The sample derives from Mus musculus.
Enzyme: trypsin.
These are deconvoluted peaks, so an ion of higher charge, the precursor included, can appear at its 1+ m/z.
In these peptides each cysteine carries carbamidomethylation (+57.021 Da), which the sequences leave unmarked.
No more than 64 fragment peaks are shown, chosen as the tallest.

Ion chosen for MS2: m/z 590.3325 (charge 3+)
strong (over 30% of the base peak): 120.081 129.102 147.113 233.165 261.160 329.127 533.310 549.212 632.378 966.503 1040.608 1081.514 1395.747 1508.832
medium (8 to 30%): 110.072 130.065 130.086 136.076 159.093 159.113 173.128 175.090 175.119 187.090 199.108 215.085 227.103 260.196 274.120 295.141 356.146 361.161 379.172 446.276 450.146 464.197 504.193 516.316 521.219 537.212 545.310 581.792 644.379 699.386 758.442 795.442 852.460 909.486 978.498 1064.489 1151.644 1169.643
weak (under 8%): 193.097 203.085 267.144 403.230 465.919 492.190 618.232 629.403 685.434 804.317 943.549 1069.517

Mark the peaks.
120.081 imm. F, 175.119 y1, 233.165 a2, 261.160 b2, 356.146 internal PEE, 403.230 y3, 465.919 y12+++, 516.316 y4, 629.403 y5, 758.442 y6, 943.549 y8, 1040.608 y9, 1151.644 y10-H2O, 1169.643 y10, 1395.747 y12, 1508.832 y13

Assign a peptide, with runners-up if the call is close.
FLLPEEPGKELIVER
Reliability: 99%